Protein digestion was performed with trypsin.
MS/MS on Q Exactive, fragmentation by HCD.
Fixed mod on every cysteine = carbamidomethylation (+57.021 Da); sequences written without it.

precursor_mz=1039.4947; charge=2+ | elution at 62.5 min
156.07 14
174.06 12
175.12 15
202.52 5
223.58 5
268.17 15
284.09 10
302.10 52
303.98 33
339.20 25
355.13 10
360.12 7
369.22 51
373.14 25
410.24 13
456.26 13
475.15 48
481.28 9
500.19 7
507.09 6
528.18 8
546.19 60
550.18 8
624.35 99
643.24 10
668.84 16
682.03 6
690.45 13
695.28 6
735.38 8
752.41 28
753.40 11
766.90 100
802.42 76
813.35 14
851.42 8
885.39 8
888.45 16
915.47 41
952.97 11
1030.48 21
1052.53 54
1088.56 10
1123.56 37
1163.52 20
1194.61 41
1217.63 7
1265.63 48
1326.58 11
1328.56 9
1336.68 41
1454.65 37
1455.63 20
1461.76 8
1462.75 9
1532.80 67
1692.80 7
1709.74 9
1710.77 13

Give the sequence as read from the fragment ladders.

At charge 2+, a precursor m/z of 1039.4947 gives a neutral mass of 2076.975 Da.

The y-ion series, read from the C-terminus, with a start of 19.018 (water plus a proton):
y1 175.12: +156.10 = R
y3 369.22: +194.10 = possibly G + H, or P + P
y4 456.26: +87.04 = S
y6 624.35: +168.09 = possibly A + P
y7 752.41: +128.06 = Q
y8 915.47: +163.06 = Y
y9 1052.53: +137.06 = H
y10 1123.56: +71.03 = A
y11 1194.61: +71.05 = A
y12 1265.63: +71.02 = A
y13 1336.68: +71.05 = A
y15 1532.80: +196.12 = possibly P + V
The gap from the last y ion to the whole peptide (MH+) is 545.18, which corresponds to an unresolved gap

b fragments, read from the N-terminus, starting with one proton (1.007):
b1 174.06: +173.05 = M with the terminal +42.01
b(n) 360.12: +186.06 = possibly W, or A + D, or E + G
b(n) 475.15: +115.03 = D
b(n) 546.19: +71.04 = A
b(n) 643.24: +97.05 = P
b(n) 813.35: +170.11 = possibly A + V, or G + L/I
b(n) 1163.52: +350.17 = an unresolved gap
b(n) 1326.58: +163.06 = Y
b(n) 1454.65: +128.07 = Q

From b 643.24, y 1336.68 and the neutral mass: 99.07 = V

Partial sequence: [Acetyl]-M<186.06>DAPVAAAAHYQ<168.09>S<194.10>R.

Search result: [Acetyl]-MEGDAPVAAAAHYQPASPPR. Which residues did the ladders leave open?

186.06 = EG (calculated 186.064)
168.09 = PA (calculated 168.090)
194.10 = PP (calculated 194.106)
Calculated mass 2076.969 Da; observed 2076.975 Da.

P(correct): 99%
Annotated peaks: 174.06 [b1] | 175.12 [y1] | 268.17 [int APV] | 284.09 [int EGD-H2O] | 302.10 [int EGD] | 339.20 [int APVA] | 360.12 [b3] | 369.22 [y3] | 373.14 [int EGDA] | 410.24 [int PVAAA] | 456.26 [y4] | 475.15 [b4] | 481.28 [int PVAAAA] | 528.18 [b5-H2O] | 546.19 [b5] | 624.35 [y6] | 643.24 [b6] | 668.84 [y13(2+)] | 735.38 [y7-NH3] | 752.41 [y7] | 766.90 [y15(2+)] | 802.42 [y16(2+)] | 813.35 [b8] | 851.42 [y17-NH3(2+)] | 888.45 [y18(2+)] | 915.47 [y8] | 952.97 [y19(2+)] | 1030.48 [precursor-H2O(2+)] | 1052.53 [y9] | 1123.56 [y10] | 1163.52 [b12] | 1194.61 [y11] | 1265.63 [y12] | 1326.58 [b13] | 1336.68 [y13] | 1454.65 [b14] | 1532.80 [y15] | 1709.74 [b17]